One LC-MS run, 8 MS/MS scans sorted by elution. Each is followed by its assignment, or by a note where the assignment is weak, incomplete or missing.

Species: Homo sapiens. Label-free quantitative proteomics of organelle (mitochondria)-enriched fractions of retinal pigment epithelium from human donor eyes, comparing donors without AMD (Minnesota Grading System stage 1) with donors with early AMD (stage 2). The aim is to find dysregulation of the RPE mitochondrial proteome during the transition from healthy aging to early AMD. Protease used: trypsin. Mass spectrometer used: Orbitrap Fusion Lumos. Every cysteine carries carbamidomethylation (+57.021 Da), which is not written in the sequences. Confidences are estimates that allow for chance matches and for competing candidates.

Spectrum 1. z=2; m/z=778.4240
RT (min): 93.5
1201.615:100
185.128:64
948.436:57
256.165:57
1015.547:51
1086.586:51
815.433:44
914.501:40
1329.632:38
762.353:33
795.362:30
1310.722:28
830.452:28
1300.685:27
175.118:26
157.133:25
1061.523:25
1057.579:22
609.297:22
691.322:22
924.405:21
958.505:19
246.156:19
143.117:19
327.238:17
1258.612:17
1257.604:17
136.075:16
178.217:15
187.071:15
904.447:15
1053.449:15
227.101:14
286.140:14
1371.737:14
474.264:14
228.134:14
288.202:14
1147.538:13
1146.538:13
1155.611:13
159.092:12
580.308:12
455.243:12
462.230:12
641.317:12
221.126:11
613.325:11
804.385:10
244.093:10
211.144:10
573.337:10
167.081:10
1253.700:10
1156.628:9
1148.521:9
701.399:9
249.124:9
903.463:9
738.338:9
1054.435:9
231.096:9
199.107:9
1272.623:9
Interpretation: LAAVDATVNQVLAS(fo)R [85%] / anything else [15%]
Intensity explained: 41%
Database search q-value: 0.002
Stretches of unproven order: L1-A2, L12-S14
Ions assigned:
1201.615:100 y11
185.128:64 b2
948.436:57 ?
256.165:57 b3
1015.547:51 y9
1086.586:51 y10
815.433:44 y7
914.501:40 y8
1329.632:38 ?
762.353:33 ?
795.362:30 ?
1310.722:28 ?
830.452:28 ?
1300.685:27 y12
175.118:26 y1
157.133:25 a2
1061.523:25 ?
1057.579:22 ?
609.297:22 ?
691.322:22 ?
924.405:21 ?
958.505:19 ?
246.156:19 ?
143.117:19 ?
327.238:17 ?
1258.612:17 ?
1257.604:17 ?
136.075:16 ?
178.217:15 ?
187.071:15 ?
904.447:15 ?
1053.449:15 ?
227.101:14 ?
286.140:14 AVD internal
1371.737:14 y13
474.264:14 y4
228.134:14 ?
288.202:14 ?
1147.538:13 ?
1146.538:13 ?
1155.611:13 ?
159.092:12 ?
580.308:12 ?
455.243:12 ?
462.230:12 ?
641.317:12 ?
221.126:11 ?
613.325:11 ?
804.385:10 ?
244.093:10 ?
211.144:10 ?
573.337:10 y5
167.081:10 ?
1253.700:10 ?
1156.628:9 ?
1148.521:9 ?
701.399:9 y6
249.124:9 ?
903.463:9 ?
738.338:9 ?
1054.435:9 ?
231.096:9 ?
199.107:9 ?
1272.623:9 ?

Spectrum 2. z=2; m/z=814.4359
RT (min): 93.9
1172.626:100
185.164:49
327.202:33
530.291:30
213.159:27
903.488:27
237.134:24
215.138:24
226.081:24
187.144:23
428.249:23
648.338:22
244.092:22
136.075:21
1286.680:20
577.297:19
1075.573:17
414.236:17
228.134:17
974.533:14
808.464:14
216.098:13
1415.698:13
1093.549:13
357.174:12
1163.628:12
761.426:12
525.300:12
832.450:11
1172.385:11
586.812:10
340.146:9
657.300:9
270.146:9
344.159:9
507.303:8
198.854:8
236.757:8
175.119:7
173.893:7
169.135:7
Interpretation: VINEPTAAALAYGLD(-h2o)K [85%] / anything else [15%]
Intensity explained: 65%
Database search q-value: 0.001
Stretches of unproven order: V1-I2, G13-K16
Ions assigned:
1172.626:100 y12
185.164:49 a2
327.202:33 b3
530.291:30 ?
213.159:27 b2
903.488:27 y9
237.134:24 ?
215.138:24 ?
226.081:24 NE-H2O internal
187.144:23 ?
428.249:23 ?
648.338:22 y6
244.092:22 NE internal
136.075:21 imm(Y)
1286.680:20 ?
577.297:19 y5
1075.573:17 y11
414.236:17 y4
228.134:17 IN internal
974.533:14 y10
808.464:14 ?
216.098:13 NE-CO internal
1415.698:13 y14
1093.549:13 ?
357.174:12 INE internal
1163.628:12 ?
761.426:12 y7
525.300:12 PTAAAL internal
832.450:11 y8
1172.385:11 ?
586.812:10 y12 2+
340.146:9 ?
657.300:9 ?
270.146:9 PTA internal
344.159:9 ?
507.303:8 ?
198.854:8 ?
236.757:8 ?
175.119:7 ?
173.893:7 ?
169.135:7 ?

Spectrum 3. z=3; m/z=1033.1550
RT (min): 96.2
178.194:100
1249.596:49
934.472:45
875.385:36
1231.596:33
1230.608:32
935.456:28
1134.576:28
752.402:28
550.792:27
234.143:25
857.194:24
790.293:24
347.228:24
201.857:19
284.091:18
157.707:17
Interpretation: KFEPHLYSLDSNSDDVDSLTDEEILSK with an M+1 precursor [90%]
Intensity explained: 48%
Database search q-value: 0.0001
Stretches of unproven order: K1-L6, Y7-D10, S11-V16, S18-L19, T20-I24, S26-K27
Ions assigned:
178.194:100 ?
1249.596:49 y11
934.472:45 y8
875.385:36 ?
1231.596:33 y11-H2O
1230.608:32 b10
935.456:28 ?
1134.576:28 y10
752.402:28 b6
550.792:27 ?
234.143:25 y2
857.194:24 ?
790.293:24 ?
347.228:24 y3
201.857:19 ?
284.091:18 ?
157.707:17 ?

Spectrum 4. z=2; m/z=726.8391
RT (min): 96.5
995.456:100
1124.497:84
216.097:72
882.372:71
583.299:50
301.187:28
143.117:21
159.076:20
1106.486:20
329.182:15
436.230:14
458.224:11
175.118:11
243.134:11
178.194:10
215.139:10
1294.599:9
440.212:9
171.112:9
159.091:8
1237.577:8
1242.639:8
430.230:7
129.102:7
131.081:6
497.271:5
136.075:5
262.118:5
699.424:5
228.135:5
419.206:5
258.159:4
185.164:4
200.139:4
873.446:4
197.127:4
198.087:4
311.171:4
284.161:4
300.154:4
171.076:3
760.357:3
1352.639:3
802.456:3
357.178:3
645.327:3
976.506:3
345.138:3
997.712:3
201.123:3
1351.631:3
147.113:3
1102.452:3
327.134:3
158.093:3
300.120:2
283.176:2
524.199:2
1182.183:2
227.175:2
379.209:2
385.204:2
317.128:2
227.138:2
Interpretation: TGGLEIDSD(-h2o)FGGFR [40%] / TGGLEID(-h2o)SDFGGFR [35%] / TGGLEIDS(-h2o)DFGGFR [10%]
Ions assigned under the best match:
995.456:100 y9
1124.497:84 y10
216.097:72 b3
882.372:71 y8
583.299:50 y5
301.187:28 a4
143.117:21 GL-CO internal
159.076:20 b2
1106.486:20 y10-H2O
329.182:15 b4
436.230:14 y4
458.224:11 b5
175.118:11 y1
243.134:11 LE internal
178.194:10 ?
215.139:10 LE-CO internal
1294.599:9 y12
440.212:9 b5-H2O
171.112:9 GL internal
159.091:8 ?
1237.577:8 y11
1242.639:8 ?
430.230:7 a5
129.102:7 ?
131.081:6 a2
497.271:5 ?
136.075:5 ?
262.118:5 FGG internal
699.424:5 ?
228.135:5 GGL internal
419.206:5 y4-NH3
258.159:4 ?
185.164:4 ?
200.139:4 ?
873.446:4 ?
197.127:4 ?
198.087:4 b3-H2O
311.171:4 b4-H2O
284.161:4 ?
300.154:4 GLE internal
171.076:3 ?
760.357:3 ?
1352.639:3 y13 M+1
802.456:3 ?
357.178:3 GGLE internal
645.327:3 ?
976.506:3 ?
345.138:3 ?
997.712:3 ?
201.123:3 ?
1351.631:3 y13
147.113:3 ?
1102.452:3 ?
327.134:3 ?
158.093:3 y1-NH3
300.120:2 ?
283.176:2 ?
524.199:2 ?
1182.183:2 ?
227.175:2 ?
379.209:2 y3
385.204:2 ?
317.128:2 ?
227.138:2 ?

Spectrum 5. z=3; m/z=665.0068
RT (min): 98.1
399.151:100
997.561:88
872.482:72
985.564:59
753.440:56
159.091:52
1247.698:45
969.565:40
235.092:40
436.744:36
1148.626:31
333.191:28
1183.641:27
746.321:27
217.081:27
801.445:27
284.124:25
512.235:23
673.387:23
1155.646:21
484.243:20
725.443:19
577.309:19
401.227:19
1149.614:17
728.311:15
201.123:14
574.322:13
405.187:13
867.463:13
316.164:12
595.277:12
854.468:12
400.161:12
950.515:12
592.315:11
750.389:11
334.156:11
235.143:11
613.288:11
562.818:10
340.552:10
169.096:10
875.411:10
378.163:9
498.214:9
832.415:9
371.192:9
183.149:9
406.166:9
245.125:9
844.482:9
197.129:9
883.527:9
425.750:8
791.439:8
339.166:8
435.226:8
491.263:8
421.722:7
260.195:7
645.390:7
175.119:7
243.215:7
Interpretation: KGSITSVQAIYVPADDLTD [90%]
Intensity explained: 47%
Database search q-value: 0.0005
Stretches of unproven order: K1-S6, P13-L17, T18-D19
Ions assigned:
399.151:100 PADD internal
997.561:88 ?
872.482:72 b9
985.564:59 b10
753.440:56 ?
159.091:52 ?
1247.698:45 b12
969.565:40 ?
235.092:40 y2
436.744:36 b9 2+
1148.626:31 b11
333.191:28 ?
1183.641:27 ?
746.321:27 y7
217.081:27 y2-H2O
801.445:27 b8
284.124:25 PAD internal
512.235:23 PADDL internal
673.387:23 b7
1155.646:21 ?
484.243:20 ?
725.443:19 ?
577.309:19 ?
401.227:19 b8 2+
1149.614:17 ?
728.311:15 y7-H2O
201.123:14 ?
574.322:13 b6
405.187:13 ?
867.463:13 ?
316.164:12 ?
595.277:12 ?
854.468:12 b9-H2O
400.161:12 ?
950.515:12 ?
592.315:11 ?
750.389:11 ?
334.156:11 ?
235.143:11 b5-H2O 2+
613.288:11 ?
562.818:10 ?
340.552:10 ?
169.096:10 b2-NH3
875.411:10 ?
378.163:9 ?
498.214:9 ?
832.415:9 ?
371.192:9 ?
183.149:9 ?
406.166:9 ?
245.125:9 ?
844.482:9 a9
197.129:9 ?
883.527:9 ?
425.750:8 ?
791.439:8 ?
339.166:8 ?
435.226:8 ?
491.263:8 ?
421.722:7 ?
260.195:7 ?
645.390:7 a7
175.119:7 ?
243.215:7 ?

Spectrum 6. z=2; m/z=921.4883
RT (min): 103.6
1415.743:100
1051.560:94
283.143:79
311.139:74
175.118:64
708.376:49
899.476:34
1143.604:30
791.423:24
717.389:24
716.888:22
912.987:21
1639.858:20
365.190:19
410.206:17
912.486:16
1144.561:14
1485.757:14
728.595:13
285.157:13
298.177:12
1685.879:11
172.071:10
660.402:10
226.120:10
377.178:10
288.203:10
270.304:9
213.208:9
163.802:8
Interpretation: FYVPQRPYMTLGTLR [90%]
Intensity explained: 73%
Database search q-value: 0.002
Stretches of unproven order: F1-Y2, P4-R6, P7-M9, T10-T13
Ions assigned:
1415.743:100 y12-NH3
1051.560:94 y9
283.143:79 a2
311.139:74 b2
175.118:64 y1
708.376:49 y12-NH3 2+
899.476:34 ?
1143.604:30 ?
791.423:24 b6
717.389:24 y12 2+ M+1
716.888:22 y12 2+
912.987:21 precursor-H2O 2+ M+1
1639.858:20 ?
365.190:19 ?
410.206:17 b3
912.486:16 precursor-H2O 2+
1144.561:14 ?
1485.757:14 ?
728.595:13 ?
285.157:13 ?
298.177:12 ?
1685.879:11 ?
172.071:10 ?
660.402:10 y6
226.120:10 PQ internal
377.178:10 ?
288.203:10 y2
270.304:9 ?
213.208:9 ?
163.802:8 ?

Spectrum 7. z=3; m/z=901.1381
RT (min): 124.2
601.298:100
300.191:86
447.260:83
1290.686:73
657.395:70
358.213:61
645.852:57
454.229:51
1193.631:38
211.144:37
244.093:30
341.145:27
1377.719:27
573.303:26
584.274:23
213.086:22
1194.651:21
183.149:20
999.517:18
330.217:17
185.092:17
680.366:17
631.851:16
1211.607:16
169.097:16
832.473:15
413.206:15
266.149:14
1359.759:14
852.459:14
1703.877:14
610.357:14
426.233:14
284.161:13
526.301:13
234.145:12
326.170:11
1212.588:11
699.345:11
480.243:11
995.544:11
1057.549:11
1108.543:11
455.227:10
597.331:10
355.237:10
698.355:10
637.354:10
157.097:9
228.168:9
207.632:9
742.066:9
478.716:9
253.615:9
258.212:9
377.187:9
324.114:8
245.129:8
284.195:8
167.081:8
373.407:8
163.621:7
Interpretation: PSVVNLGQGFPDISPPTYVKEELSK [99%]
Intensity explained: 31%
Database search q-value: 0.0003
Stretches of unproven order: P1-S2, V4-L6, G7-G9, P11-D12, P16-T17, V19-L23, S24-K25
Ions assigned:
601.298:100 ?
300.191:86 ?
447.260:83 ?
1290.686:73 y11
657.395:70 ?
358.213:61 ?
645.852:57 y11 2+
454.229:51 ?
1193.631:38 y10
211.144:37 ?
244.093:30 ?
341.145:27 ?
1377.719:27 y12
573.303:26 ?
584.274:23 ?
213.086:22 ?
1194.651:21 ?
183.149:20 ?
999.517:18 b10
330.217:17 ?
185.092:17 b2
680.366:17 y12-H2O 2+
631.851:16 ?
1211.607:16 b12
169.097:16 ?
832.473:15 y7
413.206:15 PDIS internal
266.149:14 b3-H2O
1359.759:14 ?
852.459:14 b9
1703.877:14 ?
610.357:14 b6
426.233:14 ?
284.161:13 b3
526.301:13 ?
234.145:12 y2
326.170:11 PDI internal
1212.588:11 ?
699.345:11 ?
480.243:11 b5-NH3
995.544:11 y8
1057.549:11 ?
1108.543:11 ?
455.227:10 ?
597.331:10 y10 2+
355.237:10 ?
698.355:10 ?
637.354:10 ?
157.097:9 a2
228.168:9 ?
207.632:9 ?
742.066:9 ?
478.716:9 ?
253.615:9 ?
258.212:9 ?
377.187:9 ?
324.114:8 ?
245.129:8 ?
284.195:8 ?
167.081:8 b2-H2O
373.407:8 ?
163.621:7 ?

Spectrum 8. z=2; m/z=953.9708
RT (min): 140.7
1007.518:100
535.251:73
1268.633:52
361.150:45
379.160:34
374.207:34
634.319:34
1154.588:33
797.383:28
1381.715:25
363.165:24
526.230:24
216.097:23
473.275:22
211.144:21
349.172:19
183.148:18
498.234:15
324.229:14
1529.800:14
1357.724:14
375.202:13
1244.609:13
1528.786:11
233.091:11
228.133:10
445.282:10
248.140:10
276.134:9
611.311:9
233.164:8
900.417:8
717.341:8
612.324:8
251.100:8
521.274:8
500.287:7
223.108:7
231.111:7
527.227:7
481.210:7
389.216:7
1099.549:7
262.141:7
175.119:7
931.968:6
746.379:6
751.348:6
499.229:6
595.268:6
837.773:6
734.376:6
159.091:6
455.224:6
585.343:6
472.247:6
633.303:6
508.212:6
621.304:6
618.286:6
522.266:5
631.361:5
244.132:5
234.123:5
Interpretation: YSQFINFPIYVWSS(fo)K [85%] / anything else [15%]
Intensity explained: 78%
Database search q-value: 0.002
Stretches of unproven order: Y1-S2, P8-I9, S14-K15
Ions assigned:
1007.518:100 y8
535.251:73 y4
1268.633:52 y10
361.150:45 b3-H2O
379.160:34 b3
374.207:34 PIY internal
634.319:34 y5
1154.588:33 y9
797.383:28 y6
1381.715:25 y11
363.165:24 SQF internal
526.230:24 b4
216.097:23 SQ internal
473.275:22 PIYV internal
211.144:21 PI internal
349.172:19 y3
183.148:18 PI-CO internal
498.234:15 a4
324.229:14 ?
1529.800:14 y12 M+1
1357.724:14 ?
375.202:13 FIN internal
1244.609:13 ?
1528.786:11 y12
233.091:11 b2-H2O
228.133:10 IN internal
445.282:10 ?
248.140:10 QF-CO internal
276.134:9 QF internal
611.311:9 ?
233.164:8 ?
900.417:8 b7
717.341:8 ?
612.324:8 ?
251.100:8 b2
521.274:8 FPIY internal
500.287:7 ?
223.108:7 a2
231.111:7 ?
527.227:7 ?
481.210:7 ?
389.216:7 QFI internal
1099.549:7 ?
262.141:7 y2
175.119:7 ?
931.968:6 ?
746.379:6 ?
751.348:6 ?
499.229:6 ?
595.268:6 ?
837.773:6 ?
734.376:6 ?
159.091:6 imm(W)
455.224:6 ?
585.343:6 ?
472.247:6 ?
633.303:6 ?
508.212:6 ?
621.304:6 b5-H2O
618.286:6 ?
522.266:5 ?
631.361:5 ?
244.132:5 y2-H2O
234.123:5 ?